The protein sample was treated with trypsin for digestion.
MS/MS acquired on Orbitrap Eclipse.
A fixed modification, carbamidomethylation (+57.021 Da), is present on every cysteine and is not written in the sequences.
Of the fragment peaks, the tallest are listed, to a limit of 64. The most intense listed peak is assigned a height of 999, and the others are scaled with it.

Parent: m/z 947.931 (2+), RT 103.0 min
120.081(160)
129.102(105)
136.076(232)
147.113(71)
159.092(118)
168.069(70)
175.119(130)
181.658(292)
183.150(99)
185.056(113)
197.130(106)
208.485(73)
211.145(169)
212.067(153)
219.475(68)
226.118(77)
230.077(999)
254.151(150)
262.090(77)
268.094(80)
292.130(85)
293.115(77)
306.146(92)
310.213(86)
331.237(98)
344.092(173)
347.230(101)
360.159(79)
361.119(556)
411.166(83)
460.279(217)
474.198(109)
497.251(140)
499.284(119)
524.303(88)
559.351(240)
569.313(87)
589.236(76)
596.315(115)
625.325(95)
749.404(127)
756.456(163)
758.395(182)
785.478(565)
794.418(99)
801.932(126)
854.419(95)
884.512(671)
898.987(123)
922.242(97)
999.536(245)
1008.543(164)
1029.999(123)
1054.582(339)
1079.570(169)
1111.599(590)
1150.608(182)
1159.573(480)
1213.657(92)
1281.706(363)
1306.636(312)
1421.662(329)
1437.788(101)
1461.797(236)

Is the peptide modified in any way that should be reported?
No, none to report.

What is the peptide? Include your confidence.
#1 DNMLDFCDPEVVEALK | confident

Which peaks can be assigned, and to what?
y1 at 147.113; y3 at 331.237; y4 at 460.279; y5 at 559.351; y8 at 884.512; y9 at 999.536; y10 at 1159.573; y11 at 1306.636; y12 at 1421.662; b2 at 230.077; b3 at 361.119; b4 at 474.198; b5 at 589.236; y1-H2O at 129.102; b2-H2O at 212.067; b3-NH3 at 344.092; MLD internal at 360.159; PEVVEA internal at 625.325; imm. F at 120.081